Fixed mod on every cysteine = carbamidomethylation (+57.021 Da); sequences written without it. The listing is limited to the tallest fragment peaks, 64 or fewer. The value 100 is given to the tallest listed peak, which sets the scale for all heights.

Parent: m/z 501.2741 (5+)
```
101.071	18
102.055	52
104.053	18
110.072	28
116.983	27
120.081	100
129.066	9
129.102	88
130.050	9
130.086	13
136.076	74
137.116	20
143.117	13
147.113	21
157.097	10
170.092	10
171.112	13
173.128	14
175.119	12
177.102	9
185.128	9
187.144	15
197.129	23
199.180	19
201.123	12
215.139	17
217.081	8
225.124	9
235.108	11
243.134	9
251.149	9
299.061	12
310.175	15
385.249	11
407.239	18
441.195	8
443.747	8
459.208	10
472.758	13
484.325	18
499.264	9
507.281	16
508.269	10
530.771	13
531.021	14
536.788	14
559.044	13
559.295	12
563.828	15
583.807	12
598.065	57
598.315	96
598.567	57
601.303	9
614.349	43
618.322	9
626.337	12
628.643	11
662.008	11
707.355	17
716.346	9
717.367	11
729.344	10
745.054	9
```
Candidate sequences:
  LGVLHVGQKLEEQDEFEKIYK, probability 0.90
Modified residues: none; Elemental formula: C114H180N28O35; Calculated monoisotopic mass: 2501.3166 Da; Cleavages seen: 8 of 20; Source protein: Phosphatidylinositol-3-phosphatase SAC1 (SACM1L, Q9NTJ5); Protein positions: 415-435; Measured neutral mass: 2501.334 Da
Fragment ions:
```
101.071	18 "imm. Q"
102.055	52 "imm. E"
104.053	18 "?"
110.072	28 "imm. H"
116.983	27 "?"
120.081	100 "imm. F"
129.066	9 "?"
129.102	88 "y1-H2O"
130.050	9 "?"
130.086	13 "y1-NH3"
136.076	74 "imm. Y"
137.116	20 "?"
143.117	13 "a2"
147.113	21 "y1"
157.097	10 "?"
170.092	10 "?"
171.112	13 "b2"
173.128	14 "?"
175.119	12 "?"
177.102	9 "?"
185.128	9 "?"
187.144	15 "?"
197.129	23 "?"
199.180	19 "?"
201.123	12 "?"
215.139	17 "?"
217.081	8 "?"
225.124	9 "?"
235.108	11 "?"
243.134	9 "?"
251.149	9 "?"
299.061	12 "?"
310.175	15 "y2"
385.249	11 "?"
407.239	18 "int(GVLH)"
441.195	8 "?"
443.747	8 "?"
459.208	10 "?"
472.758	13 "?"
484.325	18 "?"
499.264	9 "?"
507.281	16 "?"
508.269	10 "?"
530.771	13 "?"
531.021	14 "?"
536.788	14 "?"
559.044	13 "?"
559.295	12 "b15+++"
563.828	15 "?"
583.807	12 "?"
598.065	57 "?"
598.315	96 "?"
598.567	57 "?"
601.303	9 "?"
614.349	43 "?"
618.322	9 "?"
626.337	12 "prec++++"
628.643	11 "y15+++"
662.008	11 "?"
707.355	17 "y17+++"
716.346	9 "?"
717.367	11 "?"
729.344	10 "y11++"
745.054	9 "y18+++"
```

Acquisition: Source organism: Homo sapiens. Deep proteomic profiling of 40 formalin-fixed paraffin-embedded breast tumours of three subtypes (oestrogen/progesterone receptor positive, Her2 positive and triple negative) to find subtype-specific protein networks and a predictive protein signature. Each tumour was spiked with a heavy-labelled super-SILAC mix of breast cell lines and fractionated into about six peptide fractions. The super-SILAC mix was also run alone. Recorded for this sample: material: breast tumour tissue (FFPE) spiked with super-SILAC mix. The sample was digested using trypsin. Dissociation method: HCD.